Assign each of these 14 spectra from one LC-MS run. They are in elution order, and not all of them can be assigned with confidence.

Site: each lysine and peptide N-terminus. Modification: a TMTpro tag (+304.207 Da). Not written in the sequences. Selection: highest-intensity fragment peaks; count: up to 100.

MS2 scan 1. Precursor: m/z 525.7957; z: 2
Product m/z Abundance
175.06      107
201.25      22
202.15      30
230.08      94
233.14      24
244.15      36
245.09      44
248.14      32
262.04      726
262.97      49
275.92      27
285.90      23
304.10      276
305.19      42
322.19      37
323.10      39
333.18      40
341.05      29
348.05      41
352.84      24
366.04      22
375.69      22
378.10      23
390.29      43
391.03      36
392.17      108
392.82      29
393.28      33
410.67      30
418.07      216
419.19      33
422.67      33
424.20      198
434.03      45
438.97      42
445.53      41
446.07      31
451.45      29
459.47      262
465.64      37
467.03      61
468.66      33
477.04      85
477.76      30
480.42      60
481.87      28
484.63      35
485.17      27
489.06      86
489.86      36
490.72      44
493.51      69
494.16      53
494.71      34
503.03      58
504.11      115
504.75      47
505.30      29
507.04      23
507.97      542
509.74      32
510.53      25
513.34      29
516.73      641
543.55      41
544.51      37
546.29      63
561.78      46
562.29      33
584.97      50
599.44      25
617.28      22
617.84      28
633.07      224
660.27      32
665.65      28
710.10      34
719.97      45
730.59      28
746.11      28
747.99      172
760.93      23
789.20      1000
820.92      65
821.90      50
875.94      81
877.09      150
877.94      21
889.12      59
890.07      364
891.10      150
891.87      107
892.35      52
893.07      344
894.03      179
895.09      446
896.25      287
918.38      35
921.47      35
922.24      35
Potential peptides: {"LAGGGESR": "low"}
Peak annotations:
175.06	y1 +R
262.04	y2 +S
391.03	y3 +E
633.07	y7
418.07	b1 +L
489.06	b2 +A
546.29	b3 +G
660.27	b5 +GG
789.20	b6 +E
516.73	parent-H2O 2+
419.19	b1 iso1

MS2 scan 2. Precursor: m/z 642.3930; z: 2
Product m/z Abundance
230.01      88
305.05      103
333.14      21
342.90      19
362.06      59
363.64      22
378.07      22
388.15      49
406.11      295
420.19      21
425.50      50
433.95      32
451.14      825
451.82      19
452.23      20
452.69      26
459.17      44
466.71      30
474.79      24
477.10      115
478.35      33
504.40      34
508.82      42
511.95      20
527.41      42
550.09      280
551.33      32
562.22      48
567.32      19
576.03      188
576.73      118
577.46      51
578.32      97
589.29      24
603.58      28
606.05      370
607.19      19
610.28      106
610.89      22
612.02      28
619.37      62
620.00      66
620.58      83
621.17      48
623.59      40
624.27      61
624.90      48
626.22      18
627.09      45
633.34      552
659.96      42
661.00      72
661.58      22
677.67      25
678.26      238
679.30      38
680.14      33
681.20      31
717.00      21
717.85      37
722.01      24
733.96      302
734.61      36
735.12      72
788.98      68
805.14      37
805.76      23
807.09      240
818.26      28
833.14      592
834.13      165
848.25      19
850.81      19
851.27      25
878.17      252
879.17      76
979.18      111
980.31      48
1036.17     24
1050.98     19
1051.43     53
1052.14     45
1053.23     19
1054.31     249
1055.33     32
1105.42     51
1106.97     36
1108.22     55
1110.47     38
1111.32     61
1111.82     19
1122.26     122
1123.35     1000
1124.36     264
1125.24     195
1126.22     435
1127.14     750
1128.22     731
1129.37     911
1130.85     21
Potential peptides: unidentified

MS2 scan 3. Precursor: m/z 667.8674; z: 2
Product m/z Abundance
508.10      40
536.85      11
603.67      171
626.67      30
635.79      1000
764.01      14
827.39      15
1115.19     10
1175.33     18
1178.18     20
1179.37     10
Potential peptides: none found

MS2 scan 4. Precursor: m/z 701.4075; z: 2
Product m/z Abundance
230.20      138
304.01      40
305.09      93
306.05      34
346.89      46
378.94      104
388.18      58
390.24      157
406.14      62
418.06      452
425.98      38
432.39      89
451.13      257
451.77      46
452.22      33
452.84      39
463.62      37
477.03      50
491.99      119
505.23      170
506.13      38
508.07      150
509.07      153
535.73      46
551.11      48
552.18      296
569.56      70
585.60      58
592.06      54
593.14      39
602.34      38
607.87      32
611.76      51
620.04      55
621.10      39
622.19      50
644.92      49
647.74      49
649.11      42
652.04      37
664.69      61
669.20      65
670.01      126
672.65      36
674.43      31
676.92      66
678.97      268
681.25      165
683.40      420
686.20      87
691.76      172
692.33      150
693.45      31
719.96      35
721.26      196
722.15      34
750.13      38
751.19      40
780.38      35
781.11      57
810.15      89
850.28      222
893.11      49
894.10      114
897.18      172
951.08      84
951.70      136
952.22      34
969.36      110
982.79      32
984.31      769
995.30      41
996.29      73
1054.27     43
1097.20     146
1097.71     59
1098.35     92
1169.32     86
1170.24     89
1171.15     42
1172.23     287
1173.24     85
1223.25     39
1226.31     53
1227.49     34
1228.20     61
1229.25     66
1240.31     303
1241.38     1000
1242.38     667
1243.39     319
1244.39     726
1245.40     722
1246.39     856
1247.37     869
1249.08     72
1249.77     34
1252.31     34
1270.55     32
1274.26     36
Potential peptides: {"LSSEETK": "medium"}
Peak annotations:
451.13	y1 +K
552.18	y2 +T
681.25	y3 +E
810.15	y4 +E
897.18	y5 +S
984.31	y6 +S
418.06	b1 +L
505.23	b2 +S
721.26	b4 +SE
850.28	b5 +E
390.24	a1
692.33	parent-H2O 2+
506.13	b2 iso1
722.15	b4 iso1

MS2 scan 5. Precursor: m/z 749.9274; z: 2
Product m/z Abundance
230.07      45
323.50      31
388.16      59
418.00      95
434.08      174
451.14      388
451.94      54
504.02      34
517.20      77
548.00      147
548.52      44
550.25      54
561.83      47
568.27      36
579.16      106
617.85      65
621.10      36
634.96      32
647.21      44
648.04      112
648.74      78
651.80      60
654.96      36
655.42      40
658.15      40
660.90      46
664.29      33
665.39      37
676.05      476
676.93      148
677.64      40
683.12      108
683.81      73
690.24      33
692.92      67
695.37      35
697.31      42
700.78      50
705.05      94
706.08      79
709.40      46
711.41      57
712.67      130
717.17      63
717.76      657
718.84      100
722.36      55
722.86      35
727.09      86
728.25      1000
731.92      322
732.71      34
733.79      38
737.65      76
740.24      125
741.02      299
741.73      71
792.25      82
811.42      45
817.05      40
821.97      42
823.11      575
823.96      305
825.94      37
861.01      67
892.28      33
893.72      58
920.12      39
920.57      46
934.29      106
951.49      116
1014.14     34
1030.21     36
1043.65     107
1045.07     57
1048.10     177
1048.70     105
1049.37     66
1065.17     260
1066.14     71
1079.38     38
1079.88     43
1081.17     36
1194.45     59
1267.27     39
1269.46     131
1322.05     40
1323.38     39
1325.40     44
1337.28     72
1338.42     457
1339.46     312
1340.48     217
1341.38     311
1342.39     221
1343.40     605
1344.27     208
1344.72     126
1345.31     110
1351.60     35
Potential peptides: {"ENQPFQK": "very low"}
Peak annotations:
451.14	y1 +K
579.16	y2 +Q
823.11	y4 +PF
951.49	y5 +Q
1065.17	y6 +N
434.08	b1 +E
548.00	b2 +N
676.05	b3 +Q
920.12	b5 +PF
1048.10	b6 +Q
934.29	y5-NH3
658.15	b3-H2O
1030.21	b6-H2O
648.04	a3
451.94	y1 iso1
676.93	b3 iso1
823.96	y4 iso1
1066.14	y6 iso1

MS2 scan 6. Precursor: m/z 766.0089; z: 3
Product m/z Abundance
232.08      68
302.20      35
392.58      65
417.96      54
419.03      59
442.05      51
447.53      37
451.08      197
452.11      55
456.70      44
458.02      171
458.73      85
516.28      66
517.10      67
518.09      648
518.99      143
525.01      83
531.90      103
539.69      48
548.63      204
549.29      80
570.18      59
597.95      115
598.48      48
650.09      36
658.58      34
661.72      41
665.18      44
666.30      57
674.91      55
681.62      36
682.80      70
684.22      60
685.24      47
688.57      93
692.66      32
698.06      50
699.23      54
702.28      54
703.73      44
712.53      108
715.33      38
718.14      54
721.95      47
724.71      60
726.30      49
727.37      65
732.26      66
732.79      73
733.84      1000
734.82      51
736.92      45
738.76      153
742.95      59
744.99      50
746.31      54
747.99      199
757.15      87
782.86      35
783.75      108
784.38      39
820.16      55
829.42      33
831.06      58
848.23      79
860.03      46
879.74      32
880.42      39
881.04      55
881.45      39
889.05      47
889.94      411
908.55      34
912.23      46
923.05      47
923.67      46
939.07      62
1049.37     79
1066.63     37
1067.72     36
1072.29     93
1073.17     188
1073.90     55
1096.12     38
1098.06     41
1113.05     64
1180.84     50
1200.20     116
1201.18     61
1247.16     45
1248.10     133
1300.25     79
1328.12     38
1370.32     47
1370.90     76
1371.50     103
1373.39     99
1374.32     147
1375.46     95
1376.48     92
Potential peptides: no reliable match

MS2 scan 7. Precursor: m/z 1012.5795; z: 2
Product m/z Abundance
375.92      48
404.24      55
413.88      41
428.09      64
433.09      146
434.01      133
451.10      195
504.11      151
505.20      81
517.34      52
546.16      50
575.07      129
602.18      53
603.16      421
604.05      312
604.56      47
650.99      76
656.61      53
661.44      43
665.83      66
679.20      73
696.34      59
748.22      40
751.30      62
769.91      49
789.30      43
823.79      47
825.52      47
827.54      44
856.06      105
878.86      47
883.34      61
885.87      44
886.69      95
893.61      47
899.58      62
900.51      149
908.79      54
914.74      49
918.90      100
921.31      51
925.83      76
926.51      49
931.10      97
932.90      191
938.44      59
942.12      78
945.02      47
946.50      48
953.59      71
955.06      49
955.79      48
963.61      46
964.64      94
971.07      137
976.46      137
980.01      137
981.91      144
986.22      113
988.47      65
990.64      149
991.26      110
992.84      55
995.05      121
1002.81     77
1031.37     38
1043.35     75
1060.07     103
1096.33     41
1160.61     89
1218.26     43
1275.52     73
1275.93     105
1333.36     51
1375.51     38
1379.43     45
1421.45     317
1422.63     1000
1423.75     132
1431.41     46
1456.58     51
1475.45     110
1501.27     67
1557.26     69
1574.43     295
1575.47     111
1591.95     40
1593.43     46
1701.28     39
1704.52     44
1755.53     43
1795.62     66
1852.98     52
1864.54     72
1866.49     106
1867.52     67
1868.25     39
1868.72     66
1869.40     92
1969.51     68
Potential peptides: {"QAVPTETENTVVK": "very low"}
Peak annotations:
451.10	y1 +K
1421.45	y10
433.09	b1 +Q
504.11	b2 +A
603.16	b3 +V
1031.37	b7
1160.61	b8 +E
1375.51	b10 +NT
976.46	y6-NH3
1456.58	b11-H2O
575.07	a3

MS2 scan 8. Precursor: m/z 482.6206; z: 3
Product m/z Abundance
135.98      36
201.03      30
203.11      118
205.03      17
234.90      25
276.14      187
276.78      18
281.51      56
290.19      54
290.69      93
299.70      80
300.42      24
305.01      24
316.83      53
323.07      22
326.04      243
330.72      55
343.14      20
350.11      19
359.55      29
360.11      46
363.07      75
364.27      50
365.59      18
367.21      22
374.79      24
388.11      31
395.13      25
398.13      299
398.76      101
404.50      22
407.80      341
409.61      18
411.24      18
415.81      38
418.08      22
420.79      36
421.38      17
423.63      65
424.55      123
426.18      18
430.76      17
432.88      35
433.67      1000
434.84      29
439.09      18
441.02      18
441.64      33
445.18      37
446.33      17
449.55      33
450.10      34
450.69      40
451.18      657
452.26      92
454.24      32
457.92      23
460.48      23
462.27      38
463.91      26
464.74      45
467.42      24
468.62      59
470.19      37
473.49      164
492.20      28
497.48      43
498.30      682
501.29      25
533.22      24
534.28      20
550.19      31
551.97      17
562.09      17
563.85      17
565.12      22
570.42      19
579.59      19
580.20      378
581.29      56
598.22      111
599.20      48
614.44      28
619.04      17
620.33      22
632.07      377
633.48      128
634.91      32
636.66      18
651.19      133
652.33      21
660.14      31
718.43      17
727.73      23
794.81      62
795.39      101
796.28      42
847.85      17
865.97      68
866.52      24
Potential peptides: {"DIVYAEK": "medium"}
Peak annotations:
451.18	y1 +K
580.20	y2 +E
290.69	y2 2+
651.19	y3 +A
326.04	y3 2+
407.80	y4 2+ +Y
533.22	b2 +DI
632.07	b3 +V
795.39	b4 +Y
398.13	b4 2+
433.67	b5 2+ +A
498.30	b6 2+ +E
424.55	b5-H2O 2+
135.98	imm(Y)
452.26	y1 iso1
581.29	y2 iso1
652.33	y3 iso1
796.28	b4 iso1

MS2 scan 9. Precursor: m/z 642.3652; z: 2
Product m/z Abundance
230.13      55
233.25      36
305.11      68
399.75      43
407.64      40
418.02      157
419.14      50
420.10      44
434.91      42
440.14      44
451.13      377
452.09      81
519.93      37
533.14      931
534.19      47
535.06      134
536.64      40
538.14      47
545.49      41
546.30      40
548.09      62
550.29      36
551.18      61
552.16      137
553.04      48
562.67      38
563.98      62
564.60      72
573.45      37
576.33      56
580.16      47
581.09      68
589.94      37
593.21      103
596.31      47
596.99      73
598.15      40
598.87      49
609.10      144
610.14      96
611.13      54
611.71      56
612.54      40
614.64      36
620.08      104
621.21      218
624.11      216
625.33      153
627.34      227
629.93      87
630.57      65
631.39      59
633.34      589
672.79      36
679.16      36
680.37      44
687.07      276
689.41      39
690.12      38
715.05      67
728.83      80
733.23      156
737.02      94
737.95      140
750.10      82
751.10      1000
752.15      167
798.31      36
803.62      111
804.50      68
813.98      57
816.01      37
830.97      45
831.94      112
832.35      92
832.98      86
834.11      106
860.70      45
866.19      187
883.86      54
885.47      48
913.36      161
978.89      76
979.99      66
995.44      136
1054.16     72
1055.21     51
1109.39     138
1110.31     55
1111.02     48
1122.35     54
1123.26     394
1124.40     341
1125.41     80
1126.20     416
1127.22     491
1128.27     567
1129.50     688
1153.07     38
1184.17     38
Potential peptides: {"LDLSVYNR": "medium"}
Peak annotations:
551.18	y4
751.10	y6 +LS
866.19	y7 +D
418.02	b1 +L
533.14	b2 +D
733.23	b4 +LS
832.35	b5 +V
995.44	b6 +Y
1109.39	b7 +N
620.08	y5-H2O
633.34	parent-H2O 2+
419.14	b1 iso1
534.19	b2 iso1
752.15	y6 iso1
1110.31	b7 iso1

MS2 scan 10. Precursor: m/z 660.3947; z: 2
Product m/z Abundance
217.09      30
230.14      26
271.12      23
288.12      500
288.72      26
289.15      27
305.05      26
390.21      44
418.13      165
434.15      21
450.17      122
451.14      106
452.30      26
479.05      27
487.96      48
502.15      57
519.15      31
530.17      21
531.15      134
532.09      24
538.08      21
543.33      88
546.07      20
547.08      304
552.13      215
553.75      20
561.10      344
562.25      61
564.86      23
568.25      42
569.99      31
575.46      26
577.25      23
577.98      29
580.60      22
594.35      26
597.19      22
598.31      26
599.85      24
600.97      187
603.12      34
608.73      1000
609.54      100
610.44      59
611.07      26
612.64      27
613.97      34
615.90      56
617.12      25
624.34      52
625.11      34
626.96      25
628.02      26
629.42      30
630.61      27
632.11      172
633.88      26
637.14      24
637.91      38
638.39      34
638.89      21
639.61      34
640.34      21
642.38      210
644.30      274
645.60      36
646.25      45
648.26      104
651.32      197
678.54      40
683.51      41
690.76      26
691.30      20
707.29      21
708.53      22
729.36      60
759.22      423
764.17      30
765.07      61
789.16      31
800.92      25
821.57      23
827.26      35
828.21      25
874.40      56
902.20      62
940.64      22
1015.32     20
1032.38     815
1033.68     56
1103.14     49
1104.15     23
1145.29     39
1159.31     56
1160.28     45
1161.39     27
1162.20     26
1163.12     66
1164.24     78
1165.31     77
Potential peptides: {"LLIDGTDIR": "low"}
Peak annotations:
288.12	y2 +IR
561.10	y5 +GTD
789.16	y7 +ID
418.13	b1 +L
531.15	b2 +L
644.30	b3 +I
759.22	b4 +D
1032.38	b7 +GTD
390.21	a1
651.32	parent-H2O 2+
532.09	b2 iso1
562.25	y5 iso1

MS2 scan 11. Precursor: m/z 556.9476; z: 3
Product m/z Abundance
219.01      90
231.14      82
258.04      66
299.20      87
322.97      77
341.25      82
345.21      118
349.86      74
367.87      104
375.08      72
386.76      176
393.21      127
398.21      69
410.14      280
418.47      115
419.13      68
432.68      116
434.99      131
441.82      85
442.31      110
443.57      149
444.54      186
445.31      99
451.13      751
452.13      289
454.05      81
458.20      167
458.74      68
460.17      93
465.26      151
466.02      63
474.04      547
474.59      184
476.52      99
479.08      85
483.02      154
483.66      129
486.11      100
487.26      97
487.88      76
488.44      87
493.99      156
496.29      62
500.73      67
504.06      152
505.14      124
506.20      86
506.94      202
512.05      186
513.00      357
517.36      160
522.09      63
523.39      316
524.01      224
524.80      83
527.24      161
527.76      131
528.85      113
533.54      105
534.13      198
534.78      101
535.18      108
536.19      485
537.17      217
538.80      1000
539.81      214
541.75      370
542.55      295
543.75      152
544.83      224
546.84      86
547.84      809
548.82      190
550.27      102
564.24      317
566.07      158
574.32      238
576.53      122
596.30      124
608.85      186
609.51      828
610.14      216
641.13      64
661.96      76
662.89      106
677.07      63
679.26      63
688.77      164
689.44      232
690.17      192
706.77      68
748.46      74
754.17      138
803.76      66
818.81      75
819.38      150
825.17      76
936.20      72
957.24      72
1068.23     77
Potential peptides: not identified

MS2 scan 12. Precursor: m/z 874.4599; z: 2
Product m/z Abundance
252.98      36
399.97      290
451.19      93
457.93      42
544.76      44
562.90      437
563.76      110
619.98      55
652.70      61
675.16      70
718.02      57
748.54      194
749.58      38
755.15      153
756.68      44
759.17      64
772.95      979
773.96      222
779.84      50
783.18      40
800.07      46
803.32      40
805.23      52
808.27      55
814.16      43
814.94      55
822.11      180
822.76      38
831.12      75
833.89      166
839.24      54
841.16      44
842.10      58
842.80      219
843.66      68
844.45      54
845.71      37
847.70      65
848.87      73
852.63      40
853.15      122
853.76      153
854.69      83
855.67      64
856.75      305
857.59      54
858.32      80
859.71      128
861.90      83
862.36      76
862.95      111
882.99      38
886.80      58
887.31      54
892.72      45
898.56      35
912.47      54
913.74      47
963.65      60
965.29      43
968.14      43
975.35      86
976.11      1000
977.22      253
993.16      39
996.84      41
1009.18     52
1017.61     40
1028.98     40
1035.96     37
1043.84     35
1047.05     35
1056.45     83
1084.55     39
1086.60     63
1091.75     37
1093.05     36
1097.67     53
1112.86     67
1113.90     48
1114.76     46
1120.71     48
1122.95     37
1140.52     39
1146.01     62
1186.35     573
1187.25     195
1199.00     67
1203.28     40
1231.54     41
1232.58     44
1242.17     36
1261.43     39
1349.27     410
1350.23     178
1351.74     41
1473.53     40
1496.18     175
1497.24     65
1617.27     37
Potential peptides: not identified

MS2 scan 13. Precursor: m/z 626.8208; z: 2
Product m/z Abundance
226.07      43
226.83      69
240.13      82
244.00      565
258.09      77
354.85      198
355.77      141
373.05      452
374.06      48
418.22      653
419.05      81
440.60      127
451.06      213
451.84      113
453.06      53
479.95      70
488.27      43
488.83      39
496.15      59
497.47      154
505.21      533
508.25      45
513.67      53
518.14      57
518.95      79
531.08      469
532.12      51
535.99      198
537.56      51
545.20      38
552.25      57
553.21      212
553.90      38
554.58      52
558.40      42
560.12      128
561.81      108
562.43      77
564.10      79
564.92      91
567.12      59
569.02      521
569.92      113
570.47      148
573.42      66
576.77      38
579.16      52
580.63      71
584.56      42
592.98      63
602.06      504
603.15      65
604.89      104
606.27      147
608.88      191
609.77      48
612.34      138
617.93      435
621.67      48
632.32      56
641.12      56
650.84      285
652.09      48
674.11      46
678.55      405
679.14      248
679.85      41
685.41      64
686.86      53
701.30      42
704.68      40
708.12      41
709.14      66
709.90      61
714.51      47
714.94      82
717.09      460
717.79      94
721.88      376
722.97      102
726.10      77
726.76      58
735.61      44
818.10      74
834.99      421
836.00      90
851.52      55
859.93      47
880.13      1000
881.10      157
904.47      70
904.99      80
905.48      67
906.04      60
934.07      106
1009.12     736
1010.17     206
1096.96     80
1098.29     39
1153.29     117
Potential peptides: unknown

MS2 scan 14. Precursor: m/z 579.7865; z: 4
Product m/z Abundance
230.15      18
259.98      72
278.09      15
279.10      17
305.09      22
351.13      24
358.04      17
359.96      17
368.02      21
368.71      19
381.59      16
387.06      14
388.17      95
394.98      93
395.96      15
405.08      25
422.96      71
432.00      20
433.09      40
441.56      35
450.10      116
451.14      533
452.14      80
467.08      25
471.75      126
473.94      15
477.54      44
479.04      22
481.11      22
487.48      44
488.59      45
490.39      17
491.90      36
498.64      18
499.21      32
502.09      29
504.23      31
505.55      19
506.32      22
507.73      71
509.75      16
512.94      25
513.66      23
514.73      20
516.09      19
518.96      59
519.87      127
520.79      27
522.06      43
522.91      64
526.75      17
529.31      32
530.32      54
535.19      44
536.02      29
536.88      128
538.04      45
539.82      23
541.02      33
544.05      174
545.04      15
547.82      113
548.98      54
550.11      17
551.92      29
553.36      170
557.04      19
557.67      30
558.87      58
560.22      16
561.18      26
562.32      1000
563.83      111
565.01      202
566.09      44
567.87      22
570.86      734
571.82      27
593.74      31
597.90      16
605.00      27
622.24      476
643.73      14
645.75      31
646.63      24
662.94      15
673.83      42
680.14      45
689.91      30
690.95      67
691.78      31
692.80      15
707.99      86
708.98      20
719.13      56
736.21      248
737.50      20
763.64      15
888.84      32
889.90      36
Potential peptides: unassigned

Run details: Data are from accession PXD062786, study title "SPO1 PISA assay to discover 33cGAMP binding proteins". This one is from Bacillus phage SPO1. The study asks which proteins in Bacillus phage SPO1-infected cell lysate bind the bacterial immune signal 3′3′-cGAMP, as part of discovering the anti-CBASS protein Acb4. Lysates were incubated with buffer, 3′3′-cGAMP or 3′3′-cGG, heated across a temperature gradient, and the soluble proteins were compared by TMT-multiplexed proteome integral solubility alteration (PISA) proteomics. The sample: material: phage-infected cell lysate; extract: soluble protein after heat treatment (PISA); multiplexed conditions: buffer control, 3′3′-cGAMP 200 µM, 3′3′-cGG 200 µM; heat gradient 48–58 °C. The proteins underwent trypsin digestion. For these measurements the instrument was Orbitrap Eclipse and fragmentation was done by CID. Fragment m/z values are accurate only to about 0.5.